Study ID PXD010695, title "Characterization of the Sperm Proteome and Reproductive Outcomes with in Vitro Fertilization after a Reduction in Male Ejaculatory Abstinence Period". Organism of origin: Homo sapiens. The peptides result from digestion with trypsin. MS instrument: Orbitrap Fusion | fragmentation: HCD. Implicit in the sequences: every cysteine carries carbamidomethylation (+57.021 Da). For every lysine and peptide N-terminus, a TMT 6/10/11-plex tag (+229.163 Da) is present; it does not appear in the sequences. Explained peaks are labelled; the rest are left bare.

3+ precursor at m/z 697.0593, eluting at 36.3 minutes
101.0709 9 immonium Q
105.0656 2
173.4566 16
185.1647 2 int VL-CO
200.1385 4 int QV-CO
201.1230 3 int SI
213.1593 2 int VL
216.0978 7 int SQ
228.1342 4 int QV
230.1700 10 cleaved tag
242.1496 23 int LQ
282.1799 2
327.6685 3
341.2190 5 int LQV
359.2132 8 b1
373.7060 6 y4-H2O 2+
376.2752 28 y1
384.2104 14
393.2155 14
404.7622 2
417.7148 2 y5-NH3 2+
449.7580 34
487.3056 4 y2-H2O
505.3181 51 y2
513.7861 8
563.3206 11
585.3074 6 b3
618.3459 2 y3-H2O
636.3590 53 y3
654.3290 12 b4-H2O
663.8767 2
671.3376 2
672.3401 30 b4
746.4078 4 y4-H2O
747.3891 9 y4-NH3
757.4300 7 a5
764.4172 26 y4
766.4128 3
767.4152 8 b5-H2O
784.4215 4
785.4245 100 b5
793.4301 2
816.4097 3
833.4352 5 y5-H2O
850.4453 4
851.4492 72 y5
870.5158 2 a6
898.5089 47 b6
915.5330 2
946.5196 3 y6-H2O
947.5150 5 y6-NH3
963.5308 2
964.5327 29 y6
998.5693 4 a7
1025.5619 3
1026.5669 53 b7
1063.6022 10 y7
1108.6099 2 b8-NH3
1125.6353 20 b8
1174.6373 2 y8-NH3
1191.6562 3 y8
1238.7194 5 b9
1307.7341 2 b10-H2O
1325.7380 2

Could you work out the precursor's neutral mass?
The m/z less the proton mass (1.00728), all multiplied by 3, is 2088.156 Da.

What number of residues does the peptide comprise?
The peptide has 14 residues.

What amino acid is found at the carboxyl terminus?
Lysine [K].

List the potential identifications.
EPESILQVLSQMEK (0.99)

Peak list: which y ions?
y1, y2, y3, y4, y5, y6, y7 and y8.

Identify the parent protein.
Aspartate aminotransferase, cytoplasmic (GOT1, P17174), residues 277 to 290.

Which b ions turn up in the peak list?
b1, b3, b4, b5, b6, b7, b8 and b9.

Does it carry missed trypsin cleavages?
No site was missed.